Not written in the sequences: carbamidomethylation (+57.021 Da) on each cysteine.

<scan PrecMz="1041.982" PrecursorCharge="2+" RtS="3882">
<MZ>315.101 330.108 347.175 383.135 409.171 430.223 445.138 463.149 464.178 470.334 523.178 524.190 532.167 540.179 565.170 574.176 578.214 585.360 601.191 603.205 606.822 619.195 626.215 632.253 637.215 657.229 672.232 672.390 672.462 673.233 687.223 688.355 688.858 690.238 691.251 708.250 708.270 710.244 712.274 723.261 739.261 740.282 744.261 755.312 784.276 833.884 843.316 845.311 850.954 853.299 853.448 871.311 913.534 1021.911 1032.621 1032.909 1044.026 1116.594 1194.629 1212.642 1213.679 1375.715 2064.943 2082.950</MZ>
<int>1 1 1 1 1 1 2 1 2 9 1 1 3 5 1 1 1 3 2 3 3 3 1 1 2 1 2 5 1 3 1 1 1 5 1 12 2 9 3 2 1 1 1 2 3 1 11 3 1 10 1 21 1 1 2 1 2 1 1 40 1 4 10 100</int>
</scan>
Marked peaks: {"470.33": "y4", "585.36": "y5", "672.39": "y6", "913.53": "y8", "1212.64": "y11", "606.82": "y11^2", "1375.72": "y12", "688.36": "y12^2", "463.15": "b4", "637.22": "b6", "708.25": "b7", "871.31": "b8", "1194.63": "y11-H2O", "330.11": "b3-H2O", "445.14": "b4-H2O", "532.17": "b5-H2O", "619.20": "b6-H2O", "690.24": "b7-H2O", "853.30": "b8-H2O", "843.32": "a8", "2082.95": "p", "409.17": "int SSAY", "688.86": "y12^2 isotope"}
Rank 1: MSEDSSAYPSDQISDPLIK
Match confidence: 0.90
Competing matches: nothing close
Chemical formula: C88H139N21O35S; Calculated mass: 2081.9463 Da; Measured neutral mass: 2081.949 Da; Order not shown by the fragments: M1-D4, P9-D11, Q12-I13, P16-K19

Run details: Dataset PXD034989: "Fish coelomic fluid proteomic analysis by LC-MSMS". The digestion used trypsin. Tandem mass spectra were obtained on timsTOF Pro.